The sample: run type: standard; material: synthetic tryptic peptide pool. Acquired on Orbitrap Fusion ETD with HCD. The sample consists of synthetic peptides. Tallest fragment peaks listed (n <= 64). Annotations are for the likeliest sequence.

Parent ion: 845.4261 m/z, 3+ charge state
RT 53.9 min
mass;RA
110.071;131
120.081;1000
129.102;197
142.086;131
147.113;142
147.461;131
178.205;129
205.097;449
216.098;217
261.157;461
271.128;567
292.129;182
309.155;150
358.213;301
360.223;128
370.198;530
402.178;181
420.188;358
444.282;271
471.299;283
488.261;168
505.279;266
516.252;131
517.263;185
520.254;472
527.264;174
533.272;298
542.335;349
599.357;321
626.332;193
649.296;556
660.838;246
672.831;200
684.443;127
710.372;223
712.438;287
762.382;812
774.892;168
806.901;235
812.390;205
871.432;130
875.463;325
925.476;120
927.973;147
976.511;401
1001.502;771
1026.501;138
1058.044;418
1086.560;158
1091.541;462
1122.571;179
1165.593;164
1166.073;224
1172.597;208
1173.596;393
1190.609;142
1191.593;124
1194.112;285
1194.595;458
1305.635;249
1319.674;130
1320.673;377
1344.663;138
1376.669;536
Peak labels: 147.11 is y1; 261.16 is y2; 360.22 is y3; 520.25 is y4; 649.30 is y5; 762.38 is y6; 875.46 is y7; 976.51 is y8; 1091.54 is y9; 1190.61 is y10; 1305.64 is y11; 1376.67 is y12; 806.90 is y14++; 871.43 is y15++; 927.97 is y16++; 1001.50 is y17++; 1058.04 is y18++; 1165.59 is y20++; 1194.11 is y21++; 205.10 is b2; 292.13 is b3; 420.19 is b4; 533.27 is b5; 1344.66 is b12; 672.83 is b12++; 1194.60 is b21++; 129.10 is y1-H2O; 1172.60 is y10-H2O; 1173.60 is y10-NH3; 402.18 is b4-H2O; 516.25 is b5-NH3; 505.28 is a5; 216.10 is SQ internal; 527.26 is FIEH internal; 110.07 is H immonium; 120.08 is F immonium; 1191.59 is y10 13C
Proposed sequence: FGSQIFIEHVADVDTLLEC[Carbamidomethyl]VNK 0.99
Molecular formula: C113H176N28O36S
Calculated mass: 2533.2523 Da
Share of listed intensity explained: 65%
Backbone bonds with an ion: 20 of 21
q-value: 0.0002
Residues whose order the peaks leave open: H9-V10